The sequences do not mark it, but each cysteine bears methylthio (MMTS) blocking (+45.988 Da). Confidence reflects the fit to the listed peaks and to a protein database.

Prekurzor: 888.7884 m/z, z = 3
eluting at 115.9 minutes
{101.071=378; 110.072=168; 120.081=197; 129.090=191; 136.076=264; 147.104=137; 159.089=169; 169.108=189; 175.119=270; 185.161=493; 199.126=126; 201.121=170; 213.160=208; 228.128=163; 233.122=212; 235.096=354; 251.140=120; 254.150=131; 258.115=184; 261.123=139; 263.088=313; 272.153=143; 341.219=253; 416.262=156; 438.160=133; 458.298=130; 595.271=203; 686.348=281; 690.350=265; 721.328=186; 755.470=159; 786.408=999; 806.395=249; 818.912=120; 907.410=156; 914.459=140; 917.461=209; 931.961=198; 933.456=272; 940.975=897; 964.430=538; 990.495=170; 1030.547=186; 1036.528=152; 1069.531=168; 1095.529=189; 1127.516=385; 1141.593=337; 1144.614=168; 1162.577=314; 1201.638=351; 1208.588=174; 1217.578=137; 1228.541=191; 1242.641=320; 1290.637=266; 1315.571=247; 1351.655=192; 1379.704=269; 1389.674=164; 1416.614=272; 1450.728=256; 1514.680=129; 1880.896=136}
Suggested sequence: LVQADGTVPFWAHTGNAIPSADQIR
Assignment confidence: very strong
Modifications: none
Error: -0.8 ppm
Explained intensity: 40%
Precursor neutral mass: 2663.343 Da
Termini: one end was not made by the enzyme
Order not shown by the fragments: L1-V2, A4-D5, G6-T7, P9-F10, G15-I18, P19-D22, Q23-I24
Assigned peaks:
786.408 y7
940.975 y17++
101.071 imm Q
1141.593 y11
1242.641 y12
1162.577 y22++
175.119 y1
1379.704 y13
690.350 y13++
1450.728 y14
341.219 b3
213.160 b2
931.961 y17-H2O++
120.081 imm F
990.495 y18++
159.089 imm W
110.072 imm H
1069.531 y20++
416.262 y3
818.912 y15++

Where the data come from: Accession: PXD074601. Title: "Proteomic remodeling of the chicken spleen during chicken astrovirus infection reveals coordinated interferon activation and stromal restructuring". Sample origin: Gallus gallus. Conditions of this sample: strain: specific-pathogen-free White Leghorn; material: spleen; time: 4 days post-infection. Protease: trypsin. Instrument | Q Exactive.